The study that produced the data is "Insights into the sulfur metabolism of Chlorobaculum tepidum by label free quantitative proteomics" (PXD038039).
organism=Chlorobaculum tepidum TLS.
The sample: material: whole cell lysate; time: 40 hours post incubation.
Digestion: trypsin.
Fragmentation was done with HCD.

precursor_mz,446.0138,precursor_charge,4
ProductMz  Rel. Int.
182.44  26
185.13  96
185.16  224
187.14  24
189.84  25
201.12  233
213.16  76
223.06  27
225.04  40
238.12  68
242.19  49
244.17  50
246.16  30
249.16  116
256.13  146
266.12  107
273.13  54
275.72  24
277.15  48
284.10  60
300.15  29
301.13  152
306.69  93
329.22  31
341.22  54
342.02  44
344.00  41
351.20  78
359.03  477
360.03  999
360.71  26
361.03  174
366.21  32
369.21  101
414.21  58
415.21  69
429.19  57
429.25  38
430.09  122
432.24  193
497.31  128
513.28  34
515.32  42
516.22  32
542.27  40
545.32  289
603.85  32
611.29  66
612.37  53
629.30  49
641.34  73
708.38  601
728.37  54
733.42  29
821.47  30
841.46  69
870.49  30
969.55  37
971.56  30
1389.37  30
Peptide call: SLVLYHQSLKPASIKP, probability 90%
Chemical formula: C83H137N21O22 | Calculated monoisotopic mass: 1780.0247 Da | Explained intensity: 13% | Backbone bonds with an ion: 5 of 15 | Measured neutral mass: 1780.026 Da | Residues the ladder does not order: S1-L2, V3-Q7, S8-K10, A12-I14, K15-P16
Peak identities:
  201.12 b2
  244.17 y2
  249.16 y5-H2O^2+
  306.69 y6^2+
  497.31 y5-H2O
  515.32 y5
  612.37 y6
  841.46 b7